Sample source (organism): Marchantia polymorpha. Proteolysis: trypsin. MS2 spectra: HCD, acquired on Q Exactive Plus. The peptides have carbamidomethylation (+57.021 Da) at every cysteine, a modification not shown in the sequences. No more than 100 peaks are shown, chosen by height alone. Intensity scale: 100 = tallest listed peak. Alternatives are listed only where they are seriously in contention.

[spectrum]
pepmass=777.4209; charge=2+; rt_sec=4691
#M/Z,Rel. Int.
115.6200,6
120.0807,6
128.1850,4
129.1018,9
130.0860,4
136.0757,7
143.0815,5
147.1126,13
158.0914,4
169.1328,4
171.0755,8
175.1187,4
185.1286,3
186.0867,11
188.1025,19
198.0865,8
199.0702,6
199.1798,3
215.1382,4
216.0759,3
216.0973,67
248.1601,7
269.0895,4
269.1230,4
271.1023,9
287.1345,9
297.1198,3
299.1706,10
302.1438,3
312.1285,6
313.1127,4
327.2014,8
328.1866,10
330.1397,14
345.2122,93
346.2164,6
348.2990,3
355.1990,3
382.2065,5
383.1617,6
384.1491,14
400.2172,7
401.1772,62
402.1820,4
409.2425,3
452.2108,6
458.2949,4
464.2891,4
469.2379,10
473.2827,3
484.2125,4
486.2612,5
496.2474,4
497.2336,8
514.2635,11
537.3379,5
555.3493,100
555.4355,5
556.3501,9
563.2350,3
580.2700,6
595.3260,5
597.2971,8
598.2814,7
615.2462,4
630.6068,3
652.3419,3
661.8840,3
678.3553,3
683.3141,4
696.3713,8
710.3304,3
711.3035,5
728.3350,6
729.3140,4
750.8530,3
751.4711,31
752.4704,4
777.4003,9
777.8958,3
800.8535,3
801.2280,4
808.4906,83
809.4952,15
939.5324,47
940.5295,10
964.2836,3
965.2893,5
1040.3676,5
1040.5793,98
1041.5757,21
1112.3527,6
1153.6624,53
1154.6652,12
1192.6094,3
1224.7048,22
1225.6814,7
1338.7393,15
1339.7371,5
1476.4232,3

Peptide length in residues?
15 residues.

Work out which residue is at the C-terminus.
Lysine, i.e. K.

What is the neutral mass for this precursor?
1552.827 Da, i.e. (m/z − 1.00728) × 2.

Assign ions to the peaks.
| m/z | ion |
|---|---|
| 147.1126 | y1 +K |
| 248.1601 | y2 +T |
| 345.2122 | y3 +P |
| 458.2949 | y4 +L |
| 555.3493 | y5 +P |
| 751.4711 | y7 +PV |
| 808.4906 | y8 +G |
| 939.5324 | y9 +M |
| 1040.5793 | y10 +T |
| 1153.6624 | y11 +L |
| 1224.7048 | y12 +A |
| 1338.7393 | y13 +N |
| 216.0973 | b2 +NT |
| 330.1397 | b3 +N |
| 401.1772 | b4 +A |
| 514.2635 | b5 +L |
| 129.1018 | y1-H2O |
| 130.0860 | y1-NH3 |
| 327.2014 | y3-H2O |
| 328.1866 | y3-NH3 |
| 537.3379 | y5-H2O |
| 198.0865 | b2-H2O |
| 199.0702 | b2-NH3 |
| 312.1285 | b3-H2O |
| 313.1127 | b3-NH3 |
| 384.1491 | b4-NH3 |
| 496.2474 | b5-H2O |
| 497.2336 | b5-NH3 |
| 597.2971 | b6-H2O |
| 598.2814 | b6-NH3 |
| 728.3350 | b7-H2O |
| 1192.6094 | b12-NH3 |
| 188.1025 | a2 |
| 302.1438 | a3 |
| 158.0914 | NA-CO internal |
| 185.1286 | AL internal |
| 186.0867 | NA internal |
| 215.1382 | LT internal |
| 269.1230 | TNA-H2O internal |
| 287.1345 | TNA internal |
| 299.1706 | NAL internal |
| 400.2172 | TNAL internal |
| 409.2425 | PLPT internal |
| 346.2164 | y3 iso1 |
| 402.1820 | b4 iso1 |
| 556.3501 | y5 iso1 |
| 752.4704 | y7 iso1 |
| 809.4952 | y8 iso1 |
| 940.5295 | y9 iso1 |
| 1041.5757 | y10 iso1 |
| 1154.6652 | y11 iso1 |
| 1339.7371 | y13 iso1 |

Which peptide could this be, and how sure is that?
NTNALTMGPVPLPTK 99%

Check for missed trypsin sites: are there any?
No missed cleavages.

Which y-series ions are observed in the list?
y1, y2, y3, y4, y5, y7, y8, y9, y10, y11, y12 and y13.

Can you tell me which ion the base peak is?
Peak at m/z 555.3493, assigned y5: the last 5 residues (PLPTK), charge 1+.